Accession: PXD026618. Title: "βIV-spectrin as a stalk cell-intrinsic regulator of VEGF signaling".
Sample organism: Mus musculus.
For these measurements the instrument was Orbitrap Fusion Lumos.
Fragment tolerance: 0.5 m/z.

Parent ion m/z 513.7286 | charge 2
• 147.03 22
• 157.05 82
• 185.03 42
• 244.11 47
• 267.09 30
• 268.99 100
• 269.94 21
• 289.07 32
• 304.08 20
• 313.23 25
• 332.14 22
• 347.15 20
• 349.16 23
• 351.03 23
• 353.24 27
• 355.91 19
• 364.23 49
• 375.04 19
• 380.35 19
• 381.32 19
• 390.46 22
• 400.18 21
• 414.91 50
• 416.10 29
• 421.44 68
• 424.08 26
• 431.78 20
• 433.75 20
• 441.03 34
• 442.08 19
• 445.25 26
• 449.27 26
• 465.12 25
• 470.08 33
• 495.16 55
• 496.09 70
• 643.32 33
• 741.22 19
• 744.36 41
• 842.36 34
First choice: SPTT[Phospho]TQSPK, 0.40; else SPTTTQS[Phospho]PK, 0.30; else SPTTT[Phospho]QSPK, 0.20
The site of the modification is ambiguous.
Organism: Mus musculus
Assigned peaks (first sequence): 157.05 a2 | 421.44 y8-98^2+ or y7^2+ | 244.11 y2 | 185.03 b2 | 744.36 y7-98 | 842.36 y7 | 643.32 y6-98 | 470.08 y8^2+ or b5-98 | 313.23 y3-18 | 147.03 y1 | 741.22 y6